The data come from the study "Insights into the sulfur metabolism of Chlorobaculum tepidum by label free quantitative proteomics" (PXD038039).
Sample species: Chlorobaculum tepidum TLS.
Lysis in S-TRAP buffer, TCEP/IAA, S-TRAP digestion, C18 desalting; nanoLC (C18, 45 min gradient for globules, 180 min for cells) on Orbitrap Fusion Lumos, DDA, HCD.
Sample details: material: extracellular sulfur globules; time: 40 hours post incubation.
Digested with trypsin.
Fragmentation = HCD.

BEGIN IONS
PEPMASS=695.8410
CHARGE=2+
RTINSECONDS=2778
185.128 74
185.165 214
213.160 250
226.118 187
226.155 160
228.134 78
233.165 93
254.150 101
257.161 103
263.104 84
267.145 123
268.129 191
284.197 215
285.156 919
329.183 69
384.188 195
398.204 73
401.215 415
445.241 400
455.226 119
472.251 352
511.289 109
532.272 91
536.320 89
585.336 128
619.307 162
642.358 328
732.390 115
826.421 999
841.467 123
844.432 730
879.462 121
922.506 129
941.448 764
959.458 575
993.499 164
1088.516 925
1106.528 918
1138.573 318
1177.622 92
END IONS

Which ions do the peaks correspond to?
internal IA (185.128), a3 (257.161), internal FD (263.104), b3-H2O (267.145), b3-NH3 (268.129), b3 (285.156), y3-NH3 (384.188), y3 (401.215), y4-NH3 (455.226), y4 (472.251), y5 (585.336), y6 (642.358), y7-H2O (826.421), y7 (844.432), y8-H2O (941.448), y8 (959.458), y9-H2O (1088.516), y9 (1106.528)

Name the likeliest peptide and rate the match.
1. NGLFDW(+15.99)GIAPER (confidence 90%)

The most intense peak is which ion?
Peak at m/z 826.421, assigned y7-H2O: the last 7 residues (WGIAPER), charge 1+ after loss of water.

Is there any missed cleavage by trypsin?
None were missed.